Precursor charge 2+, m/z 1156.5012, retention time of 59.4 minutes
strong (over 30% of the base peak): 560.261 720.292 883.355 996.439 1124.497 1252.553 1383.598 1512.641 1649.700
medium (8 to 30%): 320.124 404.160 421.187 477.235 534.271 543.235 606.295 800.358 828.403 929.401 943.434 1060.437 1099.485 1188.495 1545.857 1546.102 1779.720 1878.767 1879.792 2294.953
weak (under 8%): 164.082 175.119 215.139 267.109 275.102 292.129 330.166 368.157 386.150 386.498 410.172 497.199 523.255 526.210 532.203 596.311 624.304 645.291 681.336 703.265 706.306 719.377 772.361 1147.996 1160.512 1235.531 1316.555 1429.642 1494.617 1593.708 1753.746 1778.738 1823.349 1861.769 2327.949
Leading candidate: N(+0.98)GFITEHEMQQLYC(+57.02)PQC(+57.02)R - high, 90%
Molecular formula: C97H146N28O32S3; Calculated monoisotopic mass: 2310.9820 Da; Mass error: +2.5 ppm; Cleavages seen: 13 of 17; From protein: Methionine--tRNA ligase (metG, A0A0B7GWC0); Neutral mass: 2310.988 Da; Order not shown by the fragments: N1-F3, P15-C17
Peak identities: 175.119: y1; 215.139: int(IT); 267.109: int(EH); 292.129: a3; 320.124: b3; 368.157: int(TEH); 386.150: int(C(+57.02)PQ); 497.199: int(TEHE); 526.210: int(HEMQ); 543.235: y4-17; 560.261: y4; 645.291: b6-18; 703.265: y5-17; 720.292: y5; 772.361: a7; 800.358: b7; 883.355: y6; 929.401: b8; 996.439: y7; 1060.437: b9; 1124.497: y8; 1147.996: parent-17^2; 1160.512: a10; 1188.495: b10; 1235.531: y9-17; 1252.553: y9; 1316.555: b11; 1383.598: y10; 1429.642: b12; 1494.617: y11-18; 1512.641: y11; 1649.700: y12; 1778.738: y13; 1861.769: y14-18; 1879.792: y14

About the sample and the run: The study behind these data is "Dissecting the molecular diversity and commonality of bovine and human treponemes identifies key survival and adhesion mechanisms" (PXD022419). Experimental condition: organism: Treponema phagedenis; material: cell pellet. Proteins were proteolysed with trypsin. For these measurements the instrument was Q Exactive.